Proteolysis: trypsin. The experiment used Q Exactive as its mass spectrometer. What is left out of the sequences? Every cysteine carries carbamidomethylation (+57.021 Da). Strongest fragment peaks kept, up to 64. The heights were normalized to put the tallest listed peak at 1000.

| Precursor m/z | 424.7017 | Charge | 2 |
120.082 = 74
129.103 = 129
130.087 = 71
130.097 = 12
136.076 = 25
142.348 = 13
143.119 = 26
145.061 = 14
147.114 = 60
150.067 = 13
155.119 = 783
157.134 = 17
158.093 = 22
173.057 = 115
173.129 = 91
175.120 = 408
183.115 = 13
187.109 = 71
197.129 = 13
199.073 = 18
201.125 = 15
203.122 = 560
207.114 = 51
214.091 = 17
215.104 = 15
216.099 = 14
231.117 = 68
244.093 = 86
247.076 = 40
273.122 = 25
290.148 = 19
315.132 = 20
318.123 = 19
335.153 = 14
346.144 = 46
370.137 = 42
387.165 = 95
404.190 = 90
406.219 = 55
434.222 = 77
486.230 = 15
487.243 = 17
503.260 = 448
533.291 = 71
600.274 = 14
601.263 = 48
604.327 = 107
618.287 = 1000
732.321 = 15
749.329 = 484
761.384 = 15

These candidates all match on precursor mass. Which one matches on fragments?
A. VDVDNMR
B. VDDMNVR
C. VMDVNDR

VMDVNDR, choice C. The matched b and y ions number 3 for A, 3 for B and 8 for C.

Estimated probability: 0.99
Peak assignments:
175.120,y1
290.148,y2
404.190,y3
503.260,y4
618.287,y5
749.329,y6
231.117,b2
346.144,b3
158.093,y1-NH3
273.122,y2-NH3
387.165,y3-NH3
486.230,y4-NH3
600.274,y5-H2O
601.263,y5-NH3
203.122,a2
187.109,DV-CO internal
215.104,DV internal
247.076,MD internal